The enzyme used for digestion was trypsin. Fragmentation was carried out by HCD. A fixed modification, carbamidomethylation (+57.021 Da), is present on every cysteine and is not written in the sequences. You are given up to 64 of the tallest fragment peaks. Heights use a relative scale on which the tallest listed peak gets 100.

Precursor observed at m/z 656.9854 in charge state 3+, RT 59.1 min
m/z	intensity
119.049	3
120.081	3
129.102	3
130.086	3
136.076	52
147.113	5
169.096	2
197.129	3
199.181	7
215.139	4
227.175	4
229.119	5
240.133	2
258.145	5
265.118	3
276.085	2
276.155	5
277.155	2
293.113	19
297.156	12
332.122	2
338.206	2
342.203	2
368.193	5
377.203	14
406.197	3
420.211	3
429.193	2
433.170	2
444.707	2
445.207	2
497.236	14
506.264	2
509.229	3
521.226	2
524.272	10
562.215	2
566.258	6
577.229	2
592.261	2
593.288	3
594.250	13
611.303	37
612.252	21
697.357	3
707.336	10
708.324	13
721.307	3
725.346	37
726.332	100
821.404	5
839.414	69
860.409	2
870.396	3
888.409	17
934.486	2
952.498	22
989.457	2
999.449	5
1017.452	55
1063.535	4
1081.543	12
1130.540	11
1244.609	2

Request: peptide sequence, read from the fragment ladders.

Converting the precursor at m/z 656.9854 (3+) to neutral mass gives 1967.934 Da.

y series (read from the C-terminus; start 19.018, water plus a proton):
y1 147.113: +128.095 = K
y2 276.155: +129.042 = E
y3 377.203: +101.048 = T
y4 524.272: +147.069 = F
y5 611.303: +87.031 = S
y6 726.332: +115.029 = D
y7 839.414: +113.082 = L/I
y8 952.498: +113.084 = L/I
y9 1081.543: +129.045 = E
y10 1244.609: +163.066 = Y
MH+ minus the last y ion: 724.33 = an unread stretch

Take a proton (1.007) as the start and read the b series from the N-terminus:
b2 169.096: +168.089 = a gap that fits A + P (order open)
b3 297.156: +128.060 = Q
b4 368.193: +71.037 = A
b5 497.236: +129.043 = E
b7 725.346: +228.110 = a gap that fits D + L/I, or E + V, or M + P (order open)
b8 888.409: +163.063 = Y
b9 1017.452: +129.043 = E
b10 1130.540: +113.088 = L/I

So far the sequence reads [168.089 Da]QAE[228.110 Da]YELLDSFTEK, with masses in place of the unread parts. Leu and Ile weigh the same, so both are written L.

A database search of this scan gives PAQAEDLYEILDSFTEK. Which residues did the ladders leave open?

PA weighs 168.090, for the gap of 168.089.
DL weighs 228.111, for the gap of 228.110.
Peptide mass: 1967.936 Da (calculated).

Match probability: 0.99
Peak annotations:
y1	147.113
y2	276.155
y3	377.203
y4	524.272
y5	611.303
y6	726.332
y7	839.414
y7²⁺	420.211
y8	952.498
y9	1081.543
y10	1244.609
b2	169.096
b3	297.156
b4	368.193
b5	497.236
b7	725.346
b8	888.409
b9	1017.452
b10	1130.540
y1-H2O	129.102
y1-NH3	130.086
y2-H2O	258.145
y4-H2O	506.264
y5-H2O	593.288
y7-H2O	821.404
y8-H2O	934.486
y9-H2O	1063.535
b6-H2O	594.250
b7-H2O	707.336
b7-NH3	708.324
b8-H2O	870.396
b9-H2O	999.449
a8	860.409
a9	989.457
int IL-CO	199.181
int IL	227.175
int DL	229.119
int YE-CO	265.118
int LY	277.155
int YE	293.113
int ILD	342.203
int LYE	406.197
int EDLY	521.226
imm F	120.081
imm Y	136.076